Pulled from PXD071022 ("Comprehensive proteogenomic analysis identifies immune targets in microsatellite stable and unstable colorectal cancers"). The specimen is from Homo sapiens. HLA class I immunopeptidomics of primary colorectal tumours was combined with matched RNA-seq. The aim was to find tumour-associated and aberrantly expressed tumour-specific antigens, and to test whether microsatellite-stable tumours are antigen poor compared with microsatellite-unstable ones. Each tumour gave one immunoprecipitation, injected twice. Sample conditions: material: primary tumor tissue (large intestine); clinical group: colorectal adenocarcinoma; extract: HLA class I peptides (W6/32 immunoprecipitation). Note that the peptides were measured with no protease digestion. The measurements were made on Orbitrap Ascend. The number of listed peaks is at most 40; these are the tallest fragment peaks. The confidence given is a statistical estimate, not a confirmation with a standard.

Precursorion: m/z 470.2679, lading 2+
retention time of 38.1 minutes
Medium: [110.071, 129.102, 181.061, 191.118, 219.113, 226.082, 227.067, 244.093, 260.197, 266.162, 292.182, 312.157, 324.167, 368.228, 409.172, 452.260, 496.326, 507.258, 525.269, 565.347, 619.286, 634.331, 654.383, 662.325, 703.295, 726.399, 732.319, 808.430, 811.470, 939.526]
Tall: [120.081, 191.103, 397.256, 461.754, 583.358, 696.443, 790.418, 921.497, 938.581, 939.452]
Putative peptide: QDISVHKL
Estimated probability: 99%
Precursor mass error: +2.9 ppm | Explained intensity: 45% | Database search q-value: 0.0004 | Protein match: U3 small nucleolar ribonucleoprotein protein MPP10 (MPHOSPH10, O00566) | Protein positions: 672-679 | Order not fixed by the main ion series: none
Matched peaks: 110.071 -> imm. H | 226.082 -> b2-H2O | 227.067 -> b2-NH3 | 244.093 -> b2 | 260.197 -> y2 | 292.182 -> y5^2 | 324.167 -> int. SVH | 397.256 -> y3 | 452.260 -> int. SVHK | 461.754 -> p-NH3^2 | 496.326 -> y4 | 525.269 -> b5-H2O | 565.347 -> y5-H2O | 583.358 -> y5 | 662.325 -> b6-H2O | 696.443 -> y6 | 790.418 -> b7-H2O | 808.430 -> b7 | 811.470 -> y7 | 939.526 -> p